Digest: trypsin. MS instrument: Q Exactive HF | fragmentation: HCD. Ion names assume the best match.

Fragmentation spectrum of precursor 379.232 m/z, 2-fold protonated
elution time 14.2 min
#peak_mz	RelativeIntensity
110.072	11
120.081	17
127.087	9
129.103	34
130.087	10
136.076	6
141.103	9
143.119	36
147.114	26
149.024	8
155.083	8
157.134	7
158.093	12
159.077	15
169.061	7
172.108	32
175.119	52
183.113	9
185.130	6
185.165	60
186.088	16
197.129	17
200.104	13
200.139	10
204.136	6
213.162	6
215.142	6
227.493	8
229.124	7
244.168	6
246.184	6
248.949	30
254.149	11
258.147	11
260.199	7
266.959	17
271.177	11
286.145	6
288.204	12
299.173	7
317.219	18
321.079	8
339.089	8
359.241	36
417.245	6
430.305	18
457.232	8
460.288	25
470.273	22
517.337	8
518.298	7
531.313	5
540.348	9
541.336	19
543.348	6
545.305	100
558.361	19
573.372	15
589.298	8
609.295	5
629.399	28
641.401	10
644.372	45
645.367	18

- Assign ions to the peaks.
  147.114 is y1 +K; 260.199 is y2 +L; 317.219 is y3 +G; 430.305 is y4 +L; 558.361 is y5 +Q; 629.399 is y6 +A; 200.104 is b2 +[Carbamidomethyl]-AA; 129.103 is y1-18; 130.087 is y1-17; 541.336 is y5-17; 172.108 is a2

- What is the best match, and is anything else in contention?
  [Carbamidomethyl]-AAQLGLK [0.85]

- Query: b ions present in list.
  b2.